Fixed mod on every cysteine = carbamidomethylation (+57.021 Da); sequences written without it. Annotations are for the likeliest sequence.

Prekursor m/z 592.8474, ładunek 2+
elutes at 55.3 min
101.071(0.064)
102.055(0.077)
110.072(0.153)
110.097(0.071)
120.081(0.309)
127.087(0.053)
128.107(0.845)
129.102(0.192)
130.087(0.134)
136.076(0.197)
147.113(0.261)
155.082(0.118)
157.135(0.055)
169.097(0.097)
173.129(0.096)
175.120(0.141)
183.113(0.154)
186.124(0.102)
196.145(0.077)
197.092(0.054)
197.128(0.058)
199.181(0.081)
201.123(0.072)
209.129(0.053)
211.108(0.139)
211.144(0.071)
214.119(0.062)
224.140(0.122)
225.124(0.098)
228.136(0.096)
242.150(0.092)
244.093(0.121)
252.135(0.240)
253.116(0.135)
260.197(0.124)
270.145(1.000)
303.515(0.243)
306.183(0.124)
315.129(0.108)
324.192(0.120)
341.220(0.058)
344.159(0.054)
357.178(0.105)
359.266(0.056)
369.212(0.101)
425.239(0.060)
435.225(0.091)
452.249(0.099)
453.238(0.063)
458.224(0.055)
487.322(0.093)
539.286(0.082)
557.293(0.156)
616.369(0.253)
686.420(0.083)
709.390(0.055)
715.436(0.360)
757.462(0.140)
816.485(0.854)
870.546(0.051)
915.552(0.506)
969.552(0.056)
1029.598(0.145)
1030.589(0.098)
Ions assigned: imm. Q = 101.071; imm. E = 102.055; a(1) = 128.107; y(1)-H2O = 129.102; y(1)-NH3 = 130.087; y(1) = 147.113; internal VT-CO = 173.129; internal VT-H2O = 183.113; internal NV-CO = 186.124; internal VT = 201.123; internal NV = 214.119; internal QV = 228.136; a(2) = 242.150; b(2)-H2O = 252.135; b(2)-NH3 = 253.116; y(2) = 260.197; b(2) = 270.145; a(3) = 341.220; internal VEQ = 357.178; y(3) = 359.266; b(3) = 369.212; b(4)-H2O = 452.249; b(4)-NH3 = 453.238; internal TVEQ = 458.224; y(4) = 487.322; y(5) = 616.369; y(6) = 715.436; y(7) = 816.485; y(8) = 915.552; y(9) = 1029.598
Leading candidate: [Acetyl]-LNVTVEQVIK (prob. 65%)

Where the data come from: The specimen is from Cohnella sp. Culture supernatants in LDS buffer, short NuPAGE run, in-gel trypsin digestion; nanoLC C18 110 min gradient on Q Exactive HF-X, positive DDA HCD; MaxQuant LFQ. The proteins were cleaved with trypsin. Ion dissociation was performed by HCD.